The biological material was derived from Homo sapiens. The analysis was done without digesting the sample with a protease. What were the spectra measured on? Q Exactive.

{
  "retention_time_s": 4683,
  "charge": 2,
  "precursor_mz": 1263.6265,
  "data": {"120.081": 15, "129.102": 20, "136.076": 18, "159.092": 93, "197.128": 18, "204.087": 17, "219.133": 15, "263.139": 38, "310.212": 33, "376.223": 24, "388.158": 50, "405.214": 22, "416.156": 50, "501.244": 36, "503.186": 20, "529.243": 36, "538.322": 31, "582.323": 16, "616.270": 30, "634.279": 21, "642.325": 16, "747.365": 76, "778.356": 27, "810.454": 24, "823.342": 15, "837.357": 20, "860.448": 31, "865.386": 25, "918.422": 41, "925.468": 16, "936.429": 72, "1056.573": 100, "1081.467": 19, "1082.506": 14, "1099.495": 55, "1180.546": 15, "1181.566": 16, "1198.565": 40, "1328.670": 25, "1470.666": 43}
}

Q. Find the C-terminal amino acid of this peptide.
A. Leucine or isoleucine, written L/I.

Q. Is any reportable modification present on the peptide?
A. No, nothing to report.

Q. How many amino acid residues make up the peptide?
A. Peptide length = 24 residues.

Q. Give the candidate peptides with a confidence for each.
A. VYLASDESAYVTGNPVIIDGGWSL, confident, 99%

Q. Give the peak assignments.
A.
136.076	imm. Y
159.092	imm. W
197.128	int PV
219.133	y2
263.139	b2
310.212	int PVI
376.223	b3
388.158	int GGWS
405.214	y3
416.156	int DGGW
501.244	y5-18
538.322	int PVIID
616.270	y6-18
634.279	y6
747.365	y7
778.356	b7
860.448	y8
865.386	b8
918.422	b9-18
936.429	b9
1056.573	y10
1081.467	b10-18
1099.495	b10
1180.546	b11-18
1198.565	b11
1328.670	y13
1470.666	b14

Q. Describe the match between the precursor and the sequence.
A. Theoretical m/z = 1263.6236, thus error = +2.3 ppm.

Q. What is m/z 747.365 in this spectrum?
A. m/z 747.365, ion y7, the last 7 residues (IDGGWSL), charge 1+.

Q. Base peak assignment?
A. m/z 1056.573 is identified as y10, representing the last 10 residues (PVIIDGGWSL), charge 1+.

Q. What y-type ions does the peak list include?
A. y2, y3, y6, y7, y8, y10 and y13.